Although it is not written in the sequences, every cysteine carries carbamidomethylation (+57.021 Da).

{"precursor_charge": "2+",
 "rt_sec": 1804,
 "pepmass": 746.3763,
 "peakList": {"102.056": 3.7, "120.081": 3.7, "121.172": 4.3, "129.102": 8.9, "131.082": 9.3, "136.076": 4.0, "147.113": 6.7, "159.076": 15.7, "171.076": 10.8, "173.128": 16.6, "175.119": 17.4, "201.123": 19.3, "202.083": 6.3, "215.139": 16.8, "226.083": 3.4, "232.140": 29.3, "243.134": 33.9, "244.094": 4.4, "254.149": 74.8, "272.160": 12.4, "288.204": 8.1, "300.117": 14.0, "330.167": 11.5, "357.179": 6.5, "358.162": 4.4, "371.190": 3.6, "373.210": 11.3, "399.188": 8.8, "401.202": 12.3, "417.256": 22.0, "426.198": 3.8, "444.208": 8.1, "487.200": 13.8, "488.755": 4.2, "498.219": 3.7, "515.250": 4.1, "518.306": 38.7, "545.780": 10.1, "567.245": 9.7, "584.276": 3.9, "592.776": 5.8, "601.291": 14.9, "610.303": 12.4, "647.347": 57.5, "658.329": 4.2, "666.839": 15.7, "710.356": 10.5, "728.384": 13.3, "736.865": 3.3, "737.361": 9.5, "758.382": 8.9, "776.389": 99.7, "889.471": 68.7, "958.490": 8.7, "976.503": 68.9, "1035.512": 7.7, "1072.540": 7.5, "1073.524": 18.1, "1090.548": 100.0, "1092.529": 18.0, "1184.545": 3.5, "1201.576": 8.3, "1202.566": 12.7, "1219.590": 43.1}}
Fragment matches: y1 +K = 147.113, y6 = 647.347, b3 +QEI = 371.190, b5 +GS = 515.250, b7 +RS = 758.382, b9 +SL = 958.490, y1-H2O = 129.102, b5-NH3 = 498.219, p-H2O²⁺ = 737.361, Imm-E = 102.056
Leading candidate: QEIGSRSSLESNGK [low]

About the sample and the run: Taxonomy: Homo sapiens. Digestion protease: trypsin. These are HCD spectra acquired on Q Exactive Plus.